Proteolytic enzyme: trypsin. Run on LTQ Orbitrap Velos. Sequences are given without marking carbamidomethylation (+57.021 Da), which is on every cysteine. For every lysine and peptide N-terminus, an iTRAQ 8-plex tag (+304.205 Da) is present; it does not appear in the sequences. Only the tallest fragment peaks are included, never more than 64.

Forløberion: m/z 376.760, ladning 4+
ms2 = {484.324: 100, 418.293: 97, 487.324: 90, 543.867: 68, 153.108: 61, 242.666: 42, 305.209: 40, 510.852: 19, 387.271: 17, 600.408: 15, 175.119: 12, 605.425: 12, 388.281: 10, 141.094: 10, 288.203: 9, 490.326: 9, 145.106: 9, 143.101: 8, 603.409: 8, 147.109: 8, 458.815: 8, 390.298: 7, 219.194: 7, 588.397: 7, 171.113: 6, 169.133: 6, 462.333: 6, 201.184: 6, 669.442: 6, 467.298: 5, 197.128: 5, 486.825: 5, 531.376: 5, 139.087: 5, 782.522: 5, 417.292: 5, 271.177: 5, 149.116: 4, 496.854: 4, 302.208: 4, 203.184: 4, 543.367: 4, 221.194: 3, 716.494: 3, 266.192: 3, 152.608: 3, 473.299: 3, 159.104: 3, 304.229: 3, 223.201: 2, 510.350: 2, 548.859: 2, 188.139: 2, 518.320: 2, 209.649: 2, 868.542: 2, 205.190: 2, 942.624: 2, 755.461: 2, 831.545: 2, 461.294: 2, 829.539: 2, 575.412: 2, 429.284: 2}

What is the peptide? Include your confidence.
LLGKPVIR, near certain, 99%

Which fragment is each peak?
169.133 (PV-CO internal), 171.113 (LG internal), 175.119 (y1), 197.128 (PV internal), 242.666 (y4 2+), 271.177 (y2-NH3), 288.203 (y2), 387.271 (y3), 390.298 (a1), 418.293 (b1), 458.815 (y5 2+), 462.333 (GK-CO internal), 467.298 (y4-NH3), 484.324 (y4), 487.324 (y6 2+), 490.326 (GK internal), 510.852 (b4 2+), 531.376 (b2), 543.867 (y7 2+), 588.397 (b3), 600.408 (b6-NH3 2+), 603.409 (LGK internal)

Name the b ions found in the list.
b1, b2, b3 and b4.

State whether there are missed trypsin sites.
It has none.

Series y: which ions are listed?
y1, y2, y3, y4, y5, y6 and y7.

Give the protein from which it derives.
Uncharacterized protein (PTTT1_LOCUS9473, A0A8J9SXT2), residues 104 to 111.